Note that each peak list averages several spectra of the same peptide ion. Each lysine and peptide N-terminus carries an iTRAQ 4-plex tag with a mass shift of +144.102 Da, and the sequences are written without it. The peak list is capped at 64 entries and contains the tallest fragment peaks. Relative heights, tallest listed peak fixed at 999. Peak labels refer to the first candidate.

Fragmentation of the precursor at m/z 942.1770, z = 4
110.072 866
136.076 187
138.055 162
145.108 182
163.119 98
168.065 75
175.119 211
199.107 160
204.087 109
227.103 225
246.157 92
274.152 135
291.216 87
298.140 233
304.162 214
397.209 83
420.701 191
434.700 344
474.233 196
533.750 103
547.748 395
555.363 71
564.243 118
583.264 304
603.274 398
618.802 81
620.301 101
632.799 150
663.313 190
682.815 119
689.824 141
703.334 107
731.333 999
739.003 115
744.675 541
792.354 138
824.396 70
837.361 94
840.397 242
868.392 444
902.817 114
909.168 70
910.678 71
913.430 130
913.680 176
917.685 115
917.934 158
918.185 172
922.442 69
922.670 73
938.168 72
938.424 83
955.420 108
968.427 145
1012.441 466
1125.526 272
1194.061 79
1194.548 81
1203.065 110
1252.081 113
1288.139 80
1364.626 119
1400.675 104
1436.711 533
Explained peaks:
175.119 y1
304.162 y2
564.243 y4
663.313 y5
792.354 y6
955.420 y7
1012.441 y8
1125.526 y9
1436.711 y12
274.152 b1
474.233 b3
603.274 b4
731.333 b5
868.392 b6
434.700 b6++
547.748 b8++
583.264 b9++
632.799 b10++
689.824 b11++
1400.675 y24-H3PO4++
246.157 a1
703.334 a5
840.397 a6
917.685 prec-H3PO4++++
199.107 internal-PT
227.103 internal-PE
298.140 internal-PEA
397.209 internal-PEAV
110.072 imm H
136.076 imm Y
145.108 cleaved tag
917.934 prec-H3PO4++++ 13C
918.185 prec-H3PO4++++ 13C2
Peptide matches: {"EAEEQHPEAVNWEDRPST[Phospho]PTILGYEVMEER": "65%", "EAEEQHPEAVNWEDRPS[Phospho]TPTILGYEVMEER": "30%"}

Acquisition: Derived from Mus musculus. Tandem mass spectra were obtained by HCD.